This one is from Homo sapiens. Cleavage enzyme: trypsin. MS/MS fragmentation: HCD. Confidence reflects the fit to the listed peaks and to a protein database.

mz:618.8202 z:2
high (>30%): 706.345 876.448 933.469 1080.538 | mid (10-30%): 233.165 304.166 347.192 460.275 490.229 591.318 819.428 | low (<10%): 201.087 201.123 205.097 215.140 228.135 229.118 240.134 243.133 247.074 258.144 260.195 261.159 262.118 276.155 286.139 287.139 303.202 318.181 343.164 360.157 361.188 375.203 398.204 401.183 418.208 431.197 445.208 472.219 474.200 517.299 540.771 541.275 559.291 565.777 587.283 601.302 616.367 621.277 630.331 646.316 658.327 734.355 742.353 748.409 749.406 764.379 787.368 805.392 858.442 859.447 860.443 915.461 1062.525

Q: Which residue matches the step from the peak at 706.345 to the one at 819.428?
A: The peaks are 113.083 apart, matching leucine or isoleucine (L/I) with residue mass 113.084.

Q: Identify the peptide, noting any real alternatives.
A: (carb)-IFGGLDMLAEK (0.99)

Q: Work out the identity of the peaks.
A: 201.09 = internal AE, 201.12 = internal LD-CO, 205.10 = internal FG, 228.14 = internal GGL, 229.12 = internal LD, 247.07 = internal DM, 258.14 = y(2)-H2O, 262.12 = internal FGG, 276.16 = y(2), 286.14 = internal GLD, 304.17 = b(2), 347.19 = y(3), 360.16 = internal LDM, 361.19 = b(3), 375.20 = internal FGGL, 418.21 = b(4), 431.20 = internal DMLA, 445.21 = internal MLAE, 460.28 = y(4), 540.77 = y(10)²⁺, 541.28 = y(10)²⁺ iso1, 591.32 = y(5), 646.32 = b(6), 706.35 = y(6), 819.43 = y(7), 858.44 = y(8)-H2O, 876.45 = y(8), 915.46 = y(9)-H2O, 933.47 = y(9), 1062.53 = y(10)-H2O, 1080.54 = y(10)